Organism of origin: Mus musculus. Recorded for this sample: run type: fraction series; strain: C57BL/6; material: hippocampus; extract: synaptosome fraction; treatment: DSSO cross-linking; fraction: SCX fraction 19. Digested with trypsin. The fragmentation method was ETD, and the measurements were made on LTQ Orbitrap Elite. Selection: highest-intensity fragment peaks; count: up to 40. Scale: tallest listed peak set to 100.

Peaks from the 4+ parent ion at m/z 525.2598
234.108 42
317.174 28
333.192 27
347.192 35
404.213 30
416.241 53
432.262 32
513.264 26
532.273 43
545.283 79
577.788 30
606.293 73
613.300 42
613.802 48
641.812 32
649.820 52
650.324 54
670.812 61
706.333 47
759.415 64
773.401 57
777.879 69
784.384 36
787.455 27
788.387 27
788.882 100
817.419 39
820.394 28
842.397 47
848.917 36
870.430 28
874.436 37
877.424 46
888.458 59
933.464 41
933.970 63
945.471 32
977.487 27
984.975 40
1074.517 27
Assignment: ESLGQREGAEHETLEVWK
P(correct): 0.99
Formula: C90H140N26O32
Calculated monoisotopic mass: 2097.0127 Da
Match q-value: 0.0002
From protein: Dendrin (Ddn, Q80TS7)
Taxon: Mus musculus
Precursor neutral mass: 2097.010 Da
Residues whose order the peaks leave open: E1-S2, T13-L14
Labelled peaks: 545.283 -> z4; 606.293 -> c11^2+; 777.879 -> c14^2+; 759.415 -> z6; 933.970 -> z16^2+ isotope; 670.812 -> c12^2+; 888.458 -> z7; 416.241 -> z3; 613.802 -> z10^2+ isotope; 842.397 -> c15^2+; 706.333 -> z12^2+; 532.273 -> c5; 613.300 -> z10^2+; 234.108 -> c2; 933.464 -> z16^2+; 984.975 -> c17^2+; 817.419 -> c7; 874.436 -> c8; 784.384 -> z13^2+; 347.192 -> c3; 432.262 -> y3; 945.471 -> c9; 641.812 -> z11^2+; 577.788 -> z9^2+; 404.213 -> c4; 317.174 -> z2; 1074.517 -> c10; 333.192 -> y2; 513.264 -> z8^2+